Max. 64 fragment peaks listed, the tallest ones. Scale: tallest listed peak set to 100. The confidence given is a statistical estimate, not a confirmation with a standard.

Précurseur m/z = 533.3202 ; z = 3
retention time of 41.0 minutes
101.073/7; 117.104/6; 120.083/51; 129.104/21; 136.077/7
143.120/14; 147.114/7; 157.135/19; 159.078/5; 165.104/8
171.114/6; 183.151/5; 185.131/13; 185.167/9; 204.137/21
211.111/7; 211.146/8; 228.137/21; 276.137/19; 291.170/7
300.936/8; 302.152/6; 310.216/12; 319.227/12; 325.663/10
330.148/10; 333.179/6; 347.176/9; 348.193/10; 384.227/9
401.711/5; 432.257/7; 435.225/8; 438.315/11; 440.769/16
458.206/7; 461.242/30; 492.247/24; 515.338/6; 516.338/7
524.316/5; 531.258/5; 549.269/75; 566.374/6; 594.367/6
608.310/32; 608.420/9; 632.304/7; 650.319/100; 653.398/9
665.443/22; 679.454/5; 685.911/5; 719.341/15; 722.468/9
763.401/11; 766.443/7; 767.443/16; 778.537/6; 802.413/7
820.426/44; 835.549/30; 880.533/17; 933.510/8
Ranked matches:
#1 VQKPLVIGITGGSGSGK, 0.99
Modified residues: none
Calculated monoisotopic mass: 1596.9199 Da
Precursor error: +11.8 ppm
Bond coverage: 13 of 16
Observed mass: 1596.939 Da
Stretches of unproven order: V1-Q2, K3-L5
Fragment assignments: 101.073: imm(Q); 129.104: y1-H2O; 143.120: int IG-CO; 147.114: y1; 159.078: int TG; 171.114: int IG; 183.151: int PL-CO; 204.137: y2; 211.111: b2-NH3; 211.146: int PL; 228.137: b2; 291.170: y3; 310.216: int PLV; 325.663: y8²⁺; 348.193: y4; 401.711: y10-H2O²⁺; 435.225: y5; 438.315: int KPLV; 492.247: y6; 516.338: b10-H2O²⁺; 531.258: y7-H2O; 549.269: y7; 566.374: b5; 632.304: y8-H2O; 650.319: y8; 665.443: b6; 685.911: y15²⁺; 763.401: y9; 802.413: y10-H2O; 820.426: y10; 835.549: b8; 933.510: y11

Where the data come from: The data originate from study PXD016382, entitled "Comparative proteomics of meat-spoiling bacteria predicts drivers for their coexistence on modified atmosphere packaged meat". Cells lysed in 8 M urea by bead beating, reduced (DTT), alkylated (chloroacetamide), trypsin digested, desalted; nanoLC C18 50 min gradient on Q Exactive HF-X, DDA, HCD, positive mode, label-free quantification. Conditions of this sample: material: bacterial cells; medium: meat simulation medium; time: exponential growth phase. Peptides were generated by digestion with trypsin. These are HCD spectra acquired on Q Exactive HF-X.